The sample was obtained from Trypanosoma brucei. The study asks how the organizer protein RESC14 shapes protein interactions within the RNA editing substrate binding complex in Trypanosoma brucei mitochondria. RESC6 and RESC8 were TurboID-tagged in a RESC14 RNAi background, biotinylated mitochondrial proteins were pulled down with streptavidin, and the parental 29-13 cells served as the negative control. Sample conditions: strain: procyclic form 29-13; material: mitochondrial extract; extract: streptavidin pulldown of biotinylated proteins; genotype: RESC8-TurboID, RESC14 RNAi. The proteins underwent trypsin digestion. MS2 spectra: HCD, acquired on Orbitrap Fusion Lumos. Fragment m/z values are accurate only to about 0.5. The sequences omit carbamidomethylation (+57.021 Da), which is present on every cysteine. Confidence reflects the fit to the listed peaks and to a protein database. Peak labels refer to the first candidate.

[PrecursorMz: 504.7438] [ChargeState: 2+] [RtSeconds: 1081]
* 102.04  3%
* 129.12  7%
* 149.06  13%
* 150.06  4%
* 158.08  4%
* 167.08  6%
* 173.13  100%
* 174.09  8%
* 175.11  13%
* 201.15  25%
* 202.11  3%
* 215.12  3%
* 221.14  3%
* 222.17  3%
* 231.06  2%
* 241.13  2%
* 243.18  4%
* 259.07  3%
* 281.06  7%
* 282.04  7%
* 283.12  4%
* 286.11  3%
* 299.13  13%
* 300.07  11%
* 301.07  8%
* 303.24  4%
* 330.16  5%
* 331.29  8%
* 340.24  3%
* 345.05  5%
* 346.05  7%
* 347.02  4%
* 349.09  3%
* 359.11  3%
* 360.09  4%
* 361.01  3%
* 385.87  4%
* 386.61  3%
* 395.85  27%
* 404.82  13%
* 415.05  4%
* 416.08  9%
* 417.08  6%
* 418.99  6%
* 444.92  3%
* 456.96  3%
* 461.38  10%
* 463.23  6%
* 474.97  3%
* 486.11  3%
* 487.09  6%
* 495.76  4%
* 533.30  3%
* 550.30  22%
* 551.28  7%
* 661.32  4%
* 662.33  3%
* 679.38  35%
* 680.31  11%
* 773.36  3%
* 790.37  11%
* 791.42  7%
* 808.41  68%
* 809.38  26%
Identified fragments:
175.11 y1 +R
303.24 y2 +K
463.23 y3 +C
550.30 y4 +S
679.38 y5 +E
808.41 y6 +E
404.82 y6^2
461.38 y7^2 +L
201.15 b2 +SL
330.16 b3 +E
158.08 y1-NH3
533.30 y4-NH3
661.32 y5-H2O
790.37 y6-H2O
395.85 y6-H2O^2
173.13 a2
551.28 y4 M+1
680.31 y5 M+1
809.38 y6 M+1
Sequence: SLEESCKR
Assignment confidence: very high
Not ruled out: none
PTMs: only the fixed ones
Elemental formula: C39H69N13O16S
Matched intensity: 64%
Protein: Ribokinase (Tb11.03.0090, Q387E8)
Observed mass: 1007.473 Da